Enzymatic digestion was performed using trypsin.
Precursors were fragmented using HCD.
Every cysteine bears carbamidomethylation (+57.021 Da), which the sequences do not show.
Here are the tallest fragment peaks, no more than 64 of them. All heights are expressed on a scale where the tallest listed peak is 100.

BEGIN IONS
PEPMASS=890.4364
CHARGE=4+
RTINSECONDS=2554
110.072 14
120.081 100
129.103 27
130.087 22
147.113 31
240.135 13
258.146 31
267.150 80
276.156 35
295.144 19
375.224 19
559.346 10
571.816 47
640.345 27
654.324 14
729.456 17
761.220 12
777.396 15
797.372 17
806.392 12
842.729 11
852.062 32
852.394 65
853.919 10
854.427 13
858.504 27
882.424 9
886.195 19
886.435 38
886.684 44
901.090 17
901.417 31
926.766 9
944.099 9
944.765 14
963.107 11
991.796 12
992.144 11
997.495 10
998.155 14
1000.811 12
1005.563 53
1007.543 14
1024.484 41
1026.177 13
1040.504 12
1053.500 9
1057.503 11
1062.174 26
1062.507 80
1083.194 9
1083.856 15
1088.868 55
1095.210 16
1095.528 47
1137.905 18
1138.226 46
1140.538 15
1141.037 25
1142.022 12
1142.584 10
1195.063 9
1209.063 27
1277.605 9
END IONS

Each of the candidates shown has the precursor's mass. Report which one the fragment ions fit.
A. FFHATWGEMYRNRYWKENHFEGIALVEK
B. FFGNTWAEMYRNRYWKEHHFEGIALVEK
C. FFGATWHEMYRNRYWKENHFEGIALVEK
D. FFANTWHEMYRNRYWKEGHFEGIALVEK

The answer is B.

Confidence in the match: firm, 99%
Labelled peaks: imm. H (110.072), imm. F (120.081), y1-H2O (129.103), y1-NH3 (130.087), y1 (147.113), y2-H2O (258.146), a2 (267.150), y2 (276.156), b2 (295.144), y3 (375.224), y5 (559.346), y10 2+ (571.816), y11 2+ (640.345), y7 (729.456), b19 3+ (852.062), b19 3+ isotope (852.394), y8 (858.504), precursor-NH3 4+ (886.195), b20 3+ (901.090), b20 3+ isotope (901.417), b21 3+ (944.099), b22 3+ (963.107), y23 3+ (998.155), b23 3+ (1000.811), y9 (1005.563), b24 3+ (1024.484), b25 3+ (1062.174), b25 3+ isotope (1062.507), y26 3+ (1088.868), b26 3+ (1095.210), y27 3+ (1137.905), b27 3+ (1138.226), b17 2+ (1140.538), b17 2+ isotope (1141.037), b18 2+ (1209.063), b19 2+ (1277.605)